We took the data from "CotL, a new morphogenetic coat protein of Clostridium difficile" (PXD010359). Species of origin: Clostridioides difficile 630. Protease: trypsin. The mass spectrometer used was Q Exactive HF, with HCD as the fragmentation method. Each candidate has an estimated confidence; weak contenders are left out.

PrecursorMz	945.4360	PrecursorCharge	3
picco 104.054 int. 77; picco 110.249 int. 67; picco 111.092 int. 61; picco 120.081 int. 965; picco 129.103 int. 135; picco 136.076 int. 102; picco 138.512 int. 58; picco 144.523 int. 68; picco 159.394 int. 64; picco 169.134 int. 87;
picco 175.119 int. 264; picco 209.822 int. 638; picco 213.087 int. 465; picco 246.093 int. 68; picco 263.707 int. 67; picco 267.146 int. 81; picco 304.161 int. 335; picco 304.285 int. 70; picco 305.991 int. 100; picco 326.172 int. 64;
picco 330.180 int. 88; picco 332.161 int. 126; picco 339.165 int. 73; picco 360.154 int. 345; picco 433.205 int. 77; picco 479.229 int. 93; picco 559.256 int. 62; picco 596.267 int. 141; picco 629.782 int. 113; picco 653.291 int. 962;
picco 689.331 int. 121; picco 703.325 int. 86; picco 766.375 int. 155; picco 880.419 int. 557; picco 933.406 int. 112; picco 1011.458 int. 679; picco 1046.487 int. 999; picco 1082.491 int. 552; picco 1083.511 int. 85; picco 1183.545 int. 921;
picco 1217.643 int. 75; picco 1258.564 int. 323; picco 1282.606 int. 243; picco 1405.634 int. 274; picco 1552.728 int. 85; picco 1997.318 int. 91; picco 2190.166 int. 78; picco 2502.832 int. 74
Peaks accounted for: 104.054 -> immonium M, 120.081 -> immonium F, 136.076 -> immonium Y, 175.119 -> y1, 213.087 -> int PD, 246.093 -> int MN, 304.161 -> y2, 326.172 -> int LPD, 360.154 -> int PDF, 433.205 -> y3, 596.267 -> y4, 629.782 -> b11^2, 653.291 -> y5, 703.325 -> b12^2, 766.375 -> y6, 880.419 -> y7, 933.406 -> b8, 1011.458 -> y8, 1046.487 -> b9, 1082.491 -> y9, 1183.545 -> y10, 1258.564 -> b11, 1282.606 -> y11, 1405.634 -> b12, 1552.728 -> b13
Putative peptide: KGITDEEC[+57.0215]LPDFFVTAMNIGYEER
Match probability: 0.99
Molecular formula: C124H188N30O42S2
Error: -2.7 ppm
Share of listed intensity explained: 78%
Protein match: Vitamin B12-dependent ribonucleotide reductase (CD630_12610, Q18BC3)
Protein positions: 570-593
Residues the ladder does not order: K1-C8, P10-D11